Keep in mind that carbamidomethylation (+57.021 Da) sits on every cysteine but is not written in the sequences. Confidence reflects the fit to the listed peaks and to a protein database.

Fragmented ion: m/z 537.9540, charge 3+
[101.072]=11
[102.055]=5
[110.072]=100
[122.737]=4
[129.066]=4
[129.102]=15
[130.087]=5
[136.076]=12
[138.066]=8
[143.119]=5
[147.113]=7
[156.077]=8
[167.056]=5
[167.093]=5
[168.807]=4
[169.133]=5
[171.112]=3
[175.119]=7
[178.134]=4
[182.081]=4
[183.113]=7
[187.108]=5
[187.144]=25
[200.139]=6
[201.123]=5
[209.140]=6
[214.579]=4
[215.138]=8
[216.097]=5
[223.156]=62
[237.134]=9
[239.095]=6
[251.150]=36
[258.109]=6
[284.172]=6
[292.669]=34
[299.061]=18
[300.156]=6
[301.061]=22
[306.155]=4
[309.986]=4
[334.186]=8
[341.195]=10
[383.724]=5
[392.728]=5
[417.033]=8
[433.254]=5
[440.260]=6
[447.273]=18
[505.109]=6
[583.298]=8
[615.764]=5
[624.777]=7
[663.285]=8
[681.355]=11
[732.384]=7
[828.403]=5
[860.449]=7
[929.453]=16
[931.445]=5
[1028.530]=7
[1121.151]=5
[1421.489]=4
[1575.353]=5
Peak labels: y1 147.113, y2 284.172, y3 341.195, y4 440.260, y7 828.403, y8 929.453, y9 1028.530, y10^2+ 583.298, y12^2+ 681.355, b2 251.150, b4 447.273, b5^2+ 292.669, b7^2+ 392.728, y1-H2O 129.102, y1-NH3 130.087, b7-H2O^2+ 383.724, a2 223.156, VT-H2O internal 183.113, VT internal 201.123, VH-CO internal 209.140, VH internal 237.134, EQ internal 258.109, PVH internal 334.186, PVHV internal 433.254, imm(Q) 101.072, imm(E) 102.055, imm(H) 110.072
Plausible peptides:
1) HIPVHVTEQMVGHK, secure
Elemental formula: C71H114N22O19S | Theoretical neutral mass: 1610.8351 Da | Backbone bonds with an ion: 9 of 13 | Order not fixed by the main ion series: H1-I2, P3-V4, E8-M10

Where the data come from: The sample was digested using trypsin. The instrument in this experiment was Q Exactive HF; ions were fragmented by HCD.